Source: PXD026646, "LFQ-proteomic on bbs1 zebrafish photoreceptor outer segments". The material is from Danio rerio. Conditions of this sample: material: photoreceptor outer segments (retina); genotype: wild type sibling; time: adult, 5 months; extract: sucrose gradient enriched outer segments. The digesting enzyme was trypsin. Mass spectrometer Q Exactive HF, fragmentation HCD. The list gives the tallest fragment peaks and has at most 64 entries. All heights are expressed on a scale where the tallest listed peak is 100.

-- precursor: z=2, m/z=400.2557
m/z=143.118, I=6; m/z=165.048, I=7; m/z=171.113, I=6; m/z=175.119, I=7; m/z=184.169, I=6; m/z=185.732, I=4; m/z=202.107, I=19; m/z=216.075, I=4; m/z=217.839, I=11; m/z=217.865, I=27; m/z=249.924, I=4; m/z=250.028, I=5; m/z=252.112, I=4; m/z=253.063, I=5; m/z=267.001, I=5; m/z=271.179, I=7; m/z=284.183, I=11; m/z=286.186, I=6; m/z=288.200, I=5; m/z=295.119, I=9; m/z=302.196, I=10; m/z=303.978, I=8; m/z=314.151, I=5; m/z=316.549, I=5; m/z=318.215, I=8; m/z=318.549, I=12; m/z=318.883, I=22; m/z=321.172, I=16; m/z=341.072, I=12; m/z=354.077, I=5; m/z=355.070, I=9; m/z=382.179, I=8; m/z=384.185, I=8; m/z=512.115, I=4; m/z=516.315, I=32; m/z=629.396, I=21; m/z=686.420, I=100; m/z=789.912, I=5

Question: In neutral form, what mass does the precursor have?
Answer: The expression (m/z − 1.00728) × 2 evaluates to 798.497 Da.

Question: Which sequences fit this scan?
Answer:
* IGIDIIR 95%

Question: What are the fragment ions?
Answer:
| m/z | ion |
|---|---|
| 143.118 | a2+ |
| 171.113 | b2+ |
| 175.119 | y1+ |
| 271.179 | y2-NH3+ |
| 288.200 | y2+ |
| 516.315 | y4+ |
| 629.396 | y5+ |
| 686.420 | y6+ |

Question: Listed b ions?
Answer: b2.

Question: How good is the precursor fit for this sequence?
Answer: We calculate m/z 400.2554, so the error is +0.6 ppm.